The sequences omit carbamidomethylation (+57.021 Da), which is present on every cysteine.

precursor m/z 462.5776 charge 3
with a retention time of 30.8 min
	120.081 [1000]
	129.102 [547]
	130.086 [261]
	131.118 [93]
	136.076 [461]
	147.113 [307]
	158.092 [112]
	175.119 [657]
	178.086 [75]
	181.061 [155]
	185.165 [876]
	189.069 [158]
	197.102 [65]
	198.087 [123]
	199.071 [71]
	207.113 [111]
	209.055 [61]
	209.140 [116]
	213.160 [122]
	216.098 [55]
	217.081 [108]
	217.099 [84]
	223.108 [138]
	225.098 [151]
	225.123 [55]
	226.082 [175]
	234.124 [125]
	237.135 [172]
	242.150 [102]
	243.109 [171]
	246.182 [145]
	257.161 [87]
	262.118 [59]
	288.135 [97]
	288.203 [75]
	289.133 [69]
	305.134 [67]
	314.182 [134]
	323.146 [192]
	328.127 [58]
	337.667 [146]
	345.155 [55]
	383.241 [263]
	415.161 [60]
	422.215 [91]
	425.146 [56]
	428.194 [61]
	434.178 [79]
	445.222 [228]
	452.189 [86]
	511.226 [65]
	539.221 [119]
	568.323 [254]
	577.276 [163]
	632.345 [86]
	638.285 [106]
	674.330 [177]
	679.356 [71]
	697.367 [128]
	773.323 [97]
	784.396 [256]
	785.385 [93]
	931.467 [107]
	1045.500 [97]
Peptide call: VIQNFSEGQHVK (near certain)
Modifications: none; Calculated mass: 1384.7099 Da; Precursor error: +0.8 ppm; Backbone bonds with an ion: 9 of 11; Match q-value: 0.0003; Taxon: Treponema denticola; Residues the ladder does not order: V1-I2, G8-Q9
Fragment annotation: immonium F (120.081); y1-H2O (129.102); y1-NH3 (130.086); y1 (147.113); a2 (185.165); b2 (213.160); y2 (246.182); internal GQH (323.146); y3 (383.241); internal GQHV (422.215); internal EGQH (452.189); y5 (568.323); y6-H2O (679.356); y6 (697.367); y7 (784.396); y8 (931.467); y9 (1045.500)

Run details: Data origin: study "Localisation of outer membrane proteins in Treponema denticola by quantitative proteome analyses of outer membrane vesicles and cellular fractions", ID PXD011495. Organism of origin: Treponema denticola ATCC 35405. The sample: strain: ATCC 35405. Protein cleavage by trypsin. Acquired on Q Exactive with HCD.